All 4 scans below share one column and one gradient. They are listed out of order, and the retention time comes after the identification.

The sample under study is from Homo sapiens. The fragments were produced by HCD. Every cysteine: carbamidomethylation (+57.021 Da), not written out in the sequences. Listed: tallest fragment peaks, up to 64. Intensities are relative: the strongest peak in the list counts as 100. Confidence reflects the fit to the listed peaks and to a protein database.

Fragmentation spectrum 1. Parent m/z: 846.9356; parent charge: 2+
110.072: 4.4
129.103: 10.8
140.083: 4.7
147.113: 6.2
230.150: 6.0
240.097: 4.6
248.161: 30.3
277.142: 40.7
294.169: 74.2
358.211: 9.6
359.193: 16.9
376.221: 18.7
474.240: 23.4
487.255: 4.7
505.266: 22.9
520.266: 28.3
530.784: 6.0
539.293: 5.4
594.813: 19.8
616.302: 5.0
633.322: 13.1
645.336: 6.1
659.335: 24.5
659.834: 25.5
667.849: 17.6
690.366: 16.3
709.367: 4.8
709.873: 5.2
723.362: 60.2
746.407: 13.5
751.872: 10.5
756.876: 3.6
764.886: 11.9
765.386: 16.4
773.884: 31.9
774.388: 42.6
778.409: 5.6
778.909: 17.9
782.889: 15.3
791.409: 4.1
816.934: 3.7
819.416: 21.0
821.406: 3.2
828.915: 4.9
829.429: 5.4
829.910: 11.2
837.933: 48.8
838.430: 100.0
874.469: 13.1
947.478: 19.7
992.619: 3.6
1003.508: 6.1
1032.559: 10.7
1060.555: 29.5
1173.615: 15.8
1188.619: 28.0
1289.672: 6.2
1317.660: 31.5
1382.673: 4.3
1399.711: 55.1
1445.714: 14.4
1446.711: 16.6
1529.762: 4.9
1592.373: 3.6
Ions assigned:
147.113 y1
248.161 y2
376.221 y3
505.266 y4
633.322 y5
746.407 y6
874.469 y7
1003.508 y8
1173.615 y10
1399.711 y12
778.409 y13(2+)
294.169 b2
520.266 b4
690.366 b6
819.416 b7
947.478 b8
474.240 b8(2+)
1060.555 b9
530.784 b9(2+)
1188.619 b10
594.813 b10(2+)
1317.660 b11
659.335 b11(2+)
1445.714 b12
723.362 b12(2+)
773.884 b13(2+)
129.103 y1-18
230.150 y2-18
358.211 y3-18
359.193 y3-17
487.255 y4-18
616.302 y5-17
1382.673 y12-17
277.142 b2-17
764.886 b13-18(2+)
1032.559 a9
1289.672 a11
837.933 precursor-18(2+)
838.430 precursor-17(2+)
110.072 imm H
659.834 b11(2+)+i
765.386 b13-18(2+)+i
774.388 b13(2+)+i
1446.711 b12+i
Call: HRPEGLEQLQEQTK
Confidence: 99%
Elution time: 26.3 minutes

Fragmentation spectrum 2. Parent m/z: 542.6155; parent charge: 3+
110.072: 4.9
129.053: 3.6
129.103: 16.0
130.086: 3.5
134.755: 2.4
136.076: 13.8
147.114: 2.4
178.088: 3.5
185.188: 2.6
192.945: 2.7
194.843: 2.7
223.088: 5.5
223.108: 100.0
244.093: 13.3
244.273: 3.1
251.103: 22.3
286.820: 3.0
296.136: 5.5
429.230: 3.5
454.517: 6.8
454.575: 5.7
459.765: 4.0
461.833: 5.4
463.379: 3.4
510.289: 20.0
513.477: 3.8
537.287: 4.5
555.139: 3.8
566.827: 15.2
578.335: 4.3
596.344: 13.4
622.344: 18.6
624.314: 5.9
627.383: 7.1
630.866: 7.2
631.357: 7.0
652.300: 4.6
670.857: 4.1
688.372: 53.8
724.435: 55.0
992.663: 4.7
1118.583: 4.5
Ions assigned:
147.114 y1
627.383 y6
724.435 y7
459.765 y9(2+)
510.289 y10(2+)
566.827 y11(2+)
630.866 y12(2+)
688.372 y13(2+)
251.103 b2
129.103 y1-18
130.086 y1-17
622.344 y12-17(2+)
223.108 a2
244.093 int(DQ)
296.136 int(TGH)
578.335 int(PPGPTK)
110.072 imm H
136.076 imm Y
Call: SYDQLTGHPPGPTKK
Confidence: 99%
Elution time: 23.8 minutes

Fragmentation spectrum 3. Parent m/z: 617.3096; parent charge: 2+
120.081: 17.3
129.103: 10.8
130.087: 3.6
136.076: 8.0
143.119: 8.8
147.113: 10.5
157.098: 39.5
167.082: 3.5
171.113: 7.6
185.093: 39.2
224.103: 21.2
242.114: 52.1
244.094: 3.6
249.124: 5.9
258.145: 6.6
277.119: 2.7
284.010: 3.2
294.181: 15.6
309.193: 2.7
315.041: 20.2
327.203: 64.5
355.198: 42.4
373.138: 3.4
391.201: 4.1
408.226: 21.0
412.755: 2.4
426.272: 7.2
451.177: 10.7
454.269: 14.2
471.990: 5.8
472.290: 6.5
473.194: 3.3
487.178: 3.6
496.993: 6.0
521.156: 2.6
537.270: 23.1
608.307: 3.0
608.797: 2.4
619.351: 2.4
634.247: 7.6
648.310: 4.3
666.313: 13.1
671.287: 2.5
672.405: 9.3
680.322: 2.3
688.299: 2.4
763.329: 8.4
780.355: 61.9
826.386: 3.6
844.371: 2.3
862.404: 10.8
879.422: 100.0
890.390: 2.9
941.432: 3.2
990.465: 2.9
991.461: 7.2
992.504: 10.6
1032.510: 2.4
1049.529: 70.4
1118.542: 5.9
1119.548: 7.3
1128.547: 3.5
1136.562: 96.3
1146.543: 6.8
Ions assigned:
147.113 y1
294.181 y2
408.226 y3
537.270 y4
666.313 y5
780.355 y6
879.422 y7
992.504 y8
1049.529 y9
1136.562 y10
185.093 b2
242.114 b3
355.198 b4
454.269 b5
129.103 y1-18
130.087 y1-17
391.201 y3-17
763.329 y6-17
862.404 y7-17
1032.510 y9-17
1118.542 y10-18
167.082 b2-18
224.103 b3-18
680.322 b7-17
157.098 a2
327.203 a4
426.272 a5
608.307 precursor-18(2+)
608.797 precursor-17(2+)
143.119 int(GI-28)
171.113 int(GI)
244.094 int(NE)
258.145 int(SGI)
373.138 int(NEE)
487.178 int(NEEN)
120.081 imm F
1119.548 y10-18+i
Call: PSGIVNEENFK
Confidence: 99%
Elution time: 29.7 minutes

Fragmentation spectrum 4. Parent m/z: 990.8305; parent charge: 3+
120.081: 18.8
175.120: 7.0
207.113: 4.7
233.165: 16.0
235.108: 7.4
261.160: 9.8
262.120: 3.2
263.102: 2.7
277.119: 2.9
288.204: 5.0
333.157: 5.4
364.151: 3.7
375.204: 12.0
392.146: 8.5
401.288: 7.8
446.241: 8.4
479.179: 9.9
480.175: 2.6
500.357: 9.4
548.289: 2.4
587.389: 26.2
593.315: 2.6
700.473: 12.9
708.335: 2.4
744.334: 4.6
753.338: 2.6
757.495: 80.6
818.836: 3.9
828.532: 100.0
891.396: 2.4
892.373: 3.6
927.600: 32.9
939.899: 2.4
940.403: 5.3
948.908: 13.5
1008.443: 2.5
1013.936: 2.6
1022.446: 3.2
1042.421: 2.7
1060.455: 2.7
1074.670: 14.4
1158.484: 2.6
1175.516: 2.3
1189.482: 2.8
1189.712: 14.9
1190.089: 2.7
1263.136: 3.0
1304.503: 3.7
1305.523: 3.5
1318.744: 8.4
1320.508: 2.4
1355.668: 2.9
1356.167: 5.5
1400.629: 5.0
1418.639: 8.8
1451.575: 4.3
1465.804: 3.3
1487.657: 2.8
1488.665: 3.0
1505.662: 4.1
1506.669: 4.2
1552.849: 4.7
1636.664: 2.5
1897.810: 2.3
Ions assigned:
175.120 y1
288.204 y2
401.288 y3
500.357 y4
587.389 y5
700.473 y6
757.495 y7
828.532 y8
927.600 y9
1074.670 y10
1318.744 y12
1465.804 y13
1552.849 y14
1355.668 y25(2+)
261.160 b2
375.204 b3
446.241 b4
593.315 b5
708.335 b6
1175.516 b10
1418.639 b13
1505.662 b14
753.338 b14(2+)
891.396 b16(2+)
948.908 b17(2+)
1022.446 b18(2+)
1158.484 b10-17
1400.629 b13-18
1487.657 b14-18
744.334 b14-18(2+)
939.899 b17-18(2+)
940.403 b17-17(2+)
1013.936 b18-17(2+)
233.165 a2
207.113 int(SF-28)
235.108 int(SF)
262.120 int(FN)
263.102 int(FD)
277.119 int(FE)
333.157 int(FNA)
364.151 int(FDT)
392.146 int(FED)
479.179 int(SFED)
120.081 imm F
1356.167 y25(2+)+i
1488.665 b14-18+i
1506.669 b14+i
Call: LFNAFDTNHDGSVSFEDFVAGLSVILR
Confidence: 99%
Elution time: 57.4 minutes